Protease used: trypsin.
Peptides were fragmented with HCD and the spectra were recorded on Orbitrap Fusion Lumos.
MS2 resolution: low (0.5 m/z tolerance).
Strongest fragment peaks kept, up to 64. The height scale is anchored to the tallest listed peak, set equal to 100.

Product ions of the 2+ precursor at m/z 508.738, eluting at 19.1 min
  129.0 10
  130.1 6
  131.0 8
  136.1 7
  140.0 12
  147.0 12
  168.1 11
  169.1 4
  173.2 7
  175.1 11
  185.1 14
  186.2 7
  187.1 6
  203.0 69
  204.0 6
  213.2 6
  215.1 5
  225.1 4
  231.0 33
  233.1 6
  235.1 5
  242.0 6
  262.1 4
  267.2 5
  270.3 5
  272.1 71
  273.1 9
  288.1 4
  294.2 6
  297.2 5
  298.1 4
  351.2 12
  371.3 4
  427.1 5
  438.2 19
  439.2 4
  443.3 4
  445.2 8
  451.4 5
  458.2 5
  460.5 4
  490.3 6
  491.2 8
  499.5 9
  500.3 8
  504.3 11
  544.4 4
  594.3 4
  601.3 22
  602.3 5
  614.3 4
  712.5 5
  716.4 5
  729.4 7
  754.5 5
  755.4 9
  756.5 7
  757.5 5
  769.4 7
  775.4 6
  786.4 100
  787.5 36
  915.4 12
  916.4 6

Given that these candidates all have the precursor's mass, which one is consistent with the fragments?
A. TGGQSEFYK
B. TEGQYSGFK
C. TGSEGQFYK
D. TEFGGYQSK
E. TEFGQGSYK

B, i.e. TEGQYSGFK. The number of matched b and y ions is 3 for A, 11 for B, 3 for C, 5 for D and 5 for E.

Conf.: near certain
Peak annotations: {"y1": 147.0, "y2": 294.2, "y3": 351.2, "y4": 438.2, "y5": 601.3, "y6": 729.4, "y7": 786.4, "y8": 915.4, "y8(2+)": 458.2, "b2": 231.0, "b3": 288.1, "y1-H2O": 129.0, "y7-NH3": 769.4, "b2-H2O": 213.2, "a2": 203.0, "immonium Y": 136.1, "y4 isotope": 439.2, "y5 isotope": 602.3, "y7 isotope": 787.5, "y8 isotope": 916.4}